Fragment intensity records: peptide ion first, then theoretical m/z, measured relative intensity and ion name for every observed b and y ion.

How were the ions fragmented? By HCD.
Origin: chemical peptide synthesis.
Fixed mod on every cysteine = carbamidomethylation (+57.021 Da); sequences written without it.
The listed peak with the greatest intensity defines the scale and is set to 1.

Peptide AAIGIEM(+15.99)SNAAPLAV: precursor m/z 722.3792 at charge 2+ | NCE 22
[118.0863,0.030] "y(1)"
[189.1234,0.230] "y(2)"
[256.1656,0.030] "b(3)"
[302.2074,0.020] "y(3)"
[313.1870,0.040] "b(4)"
[399.2602,0.940] "y(4)"
[426.2711,0.060] "b(5)"
[470.2973,0.080] "y(5)"
[555.3137,0.020] "b(6)"
[702.3491,0.030] "b(7)"
[742.4094,0.010] "y(8)"
[789.3811,0.010] "b(8)"
[903.4241,0.050] "b(9)"
[974.4612,0.170] "b(10)"
[1018.4874,0.040] "y(10)"
[1045.4983,1.000] "b(11)"
[1142.5510,0.010] "b(12)"
[1188.5929,0.010] "y(12)"
[1255.6351,0.120] "b(13)"
[1326.6722,0.020] "b(14)"

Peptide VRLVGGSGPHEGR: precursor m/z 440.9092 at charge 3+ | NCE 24
[175.1190,0.070] "y(1)"
[232.1404,0.340] "y(2)"
[249.6246,0.160] "y(4)++"
[256.1768,0.120] "b(2)"
[291.6897,0.020] "b(6)++"
[298.1510,1.000] "y(5)++"
[326.6617,0.590] "y(6)++"
[335.2057,0.060] "b(7)++"
[361.1830,0.760] "y(3)"
[363.7165,0.070] "b(8)++"
[369.2609,0.030] "b(3)"
[370.1777,0.270] "y(7)++"
[398.6884,0.080] "y(8)++"
[412.2429,0.020] "b(9)++"
[427.1992,0.300] "y(9)++"
[468.3293,0.100] "b(4)"
[476.7334,0.180] "y(10)++"
[480.7723,0.420] "b(10)++"
[498.2419,0.680] "y(4)"
[525.3508,0.070] "b(5)"
[533.2755,0.350] "y(11)++"
[545.2936,0.380] "b(11)++"
[573.8044,0.090] "b(12)++"
[582.3722,0.270] "b(6)"
[595.2947,0.370] "y(5)"
[611.3260,0.080] "y(12)++"
[669.4042,0.260] "b(7)"
[726.4257,0.990] "b(8)"
[739.3482,0.050] "y(7)"
[823.4785,0.020] "b(9)"
[853.3911,0.120] "y(9)"

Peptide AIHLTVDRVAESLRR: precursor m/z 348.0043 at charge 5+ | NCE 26
[175.1190,0.090] "y(1)"
[266.1717,0.120] "y(4)++"
[322.1874,0.080] "b(3)"
[329.5333,0.160] "y(8)+++"
[330.6930,0.010] "y(5)++"
[366.2116,0.040] "y(6)++"
[367.8756,0.190] "y(9)+++"
[400.8984,0.290] "y(10)+++"
[415.7458,0.050] "y(7)++"
[434.5810,0.450] "y(11)+++"
[472.2757,1.000] "y(12)+++"
[493.7963,0.020] "y(8)++"
[517.9620,0.200] "y(13)+++"
[521.2985,0.020] "b(14)+++"
[536.3191,0.010] "b(5)"
[600.8440,0.030] "y(10)++"
[651.3679,0.070] "y(11)++"
[707.9099,0.020] "y(12)++"

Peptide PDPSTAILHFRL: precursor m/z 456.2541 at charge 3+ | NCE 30
[132.1019,0.300] "y(1)"
[213.0870,0.750] "b(2)"
[286.6688,0.250] "y(4)++"
[288.2030,0.090] "y(2)"
[343.2108,0.140] "y(5)++"
[399.7529,0.100] "y(6)++"
[435.2714,0.400] "y(3)"
[485.7953,0.170] "y(8)++"
[498.2195,0.040] "b(5)"
[529.3113,0.310] "y(9)++"
[569.2566,0.150] "b(6)"
[572.3303,1.000] "y(4)"
[577.8376,0.760] "y(10)++"
[635.3511,0.130] "y(11)++"
[682.3406,0.060] "b(7)"
[685.4144,0.860] "y(5)"
[798.4985,0.440] "y(6)"
[869.5356,0.330] "y(7)"
[970.5833,0.280] "y(8)"
[1057.6152,0.370] "y(9)"

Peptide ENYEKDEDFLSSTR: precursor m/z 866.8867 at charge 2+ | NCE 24
[244.0928,0.250] "b(2)"
[450.2307,0.250] "y(4)"
[710.3832,0.750] "y(6)"
[745.3439,0.750] "y(12)++"
[802.3654,0.500] "y(13)++"
[825.4101,0.250] "y(7)"
[954.4527,0.500] "y(8)"
[1023.3901,0.500] "b(8)"
[1069.4796,1.000] "y(9)"
[1197.5746,0.500] "y(10)"
[1326.6172,0.250] "y(11)"

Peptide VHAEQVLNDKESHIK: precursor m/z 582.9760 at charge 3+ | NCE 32
[147.1128,0.239] "y(1)"
[237.1346,1.000] "b(2)"
[260.1969,0.182] "y(2)"
[283.1401,0.057] "b(5)++"
[308.1717,0.193] "b(3)"
[332.6743,0.023] "b(6)++"
[371.2163,0.091] "y(6)++"
[397.2558,0.057] "y(3)"
[428.7298,0.068] "y(7)++"
[437.2143,0.068] "b(4)"
[484.2878,0.136] "y(4)"
[485.7513,0.080] "y(8)++"
[542.2933,0.102] "y(9)++"
[565.2729,0.387] "b(5)"
[591.8275,0.057] "y(10)++"
[613.3304,0.159] "y(5)"
[655.8568,0.068] "y(11)++"
[664.3413,0.296] "b(6)"
[675.8361,0.023] "b(12)++"
[720.3781,0.136] "y(12)++"
[741.4254,0.102] "y(6)"
[744.3655,0.102] "b(13)++"
[755.8966,0.819] "y(13)++"
[777.4254,0.045] "b(7)"
[800.9075,0.034] "b(14)++"
[856.4523,0.114] "y(7)"
[970.4952,0.250] "y(8)"
[1006.4952,0.023] "b(9)"
[1083.5793,0.148] "y(9)"
[1182.6477,0.045] "y(10)"

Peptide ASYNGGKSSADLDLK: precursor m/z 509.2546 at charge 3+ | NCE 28
[147.1128,0.160] "y(1)"
[159.0764,0.290] "b(2)"
[260.1969,0.480] "y(2)"
[322.1397,0.020] "b(3)"
[375.2238,0.060] "y(3)"
[436.1827,0.020] "b(4)"
[488.3079,0.120] "y(4)"
[488.7691,0.020] "y(9)++"
[517.2798,0.040] "y(10)++"
[545.7906,0.490] "y(11)++"
[602.8120,0.880] "y(12)++"
[633.7835,0.010] "b(13)++"
[674.3719,0.100] "y(6)"
[678.3206,0.020] "b(7)"
[684.3437,1.000] "y(13)++"
[690.3255,0.020] "b(14)++"
[727.8597,0.690] "y(14)++"
[761.4039,0.070] "y(7)"
[848.4360,0.220] "y(8)"
[976.5309,0.020] "y(9)"
[1033.5524,0.020] "y(10)"
[1090.5739,0.040] "y(11)"